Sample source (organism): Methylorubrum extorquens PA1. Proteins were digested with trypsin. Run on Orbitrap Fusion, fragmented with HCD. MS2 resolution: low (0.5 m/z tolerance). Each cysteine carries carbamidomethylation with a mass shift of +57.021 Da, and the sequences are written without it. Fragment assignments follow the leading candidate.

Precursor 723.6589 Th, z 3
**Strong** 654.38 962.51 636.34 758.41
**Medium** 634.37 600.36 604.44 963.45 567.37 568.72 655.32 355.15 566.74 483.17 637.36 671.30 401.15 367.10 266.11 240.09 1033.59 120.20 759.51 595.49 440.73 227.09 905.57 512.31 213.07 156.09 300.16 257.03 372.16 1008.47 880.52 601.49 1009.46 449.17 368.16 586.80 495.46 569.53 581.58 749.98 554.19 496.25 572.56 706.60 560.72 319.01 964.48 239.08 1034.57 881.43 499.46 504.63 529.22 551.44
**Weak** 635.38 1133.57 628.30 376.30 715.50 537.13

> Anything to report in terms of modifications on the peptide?
No.

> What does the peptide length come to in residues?
Number of residues: 21.

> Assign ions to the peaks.
immonium F: 120.20
y1: 156.09
y2: 213.07
b2: 266.11
y3: 300.16
b3: 367.10
b7(2+): 376.30
y4: 401.15
b8(2+): 440.73
y5-NH3: 512.31
y5: 529.22
b5: 567.37
b10(2+): 568.72
y12(2+): 581.58
b11-H2O(2+): 595.49
y6: 600.36
y6 13C: 601.49
b11(2+): 604.44
b6-H2O or y13-H2O(2+): 636.34
b6: 654.38
b6 13C: 655.32
y7: 671.30
b13(2+): 706.60
y8: 758.41
y8 13C: 759.51
b8: 880.52
b8 13C: 881.43
y9: 905.57
y10: 962.51
y10 13C: 963.45
b9: 1008.47
y11: 1033.59
y11 13C: 1034.57

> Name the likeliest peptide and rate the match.
HQTEASPEQQAGFSAAQTSGH - 99%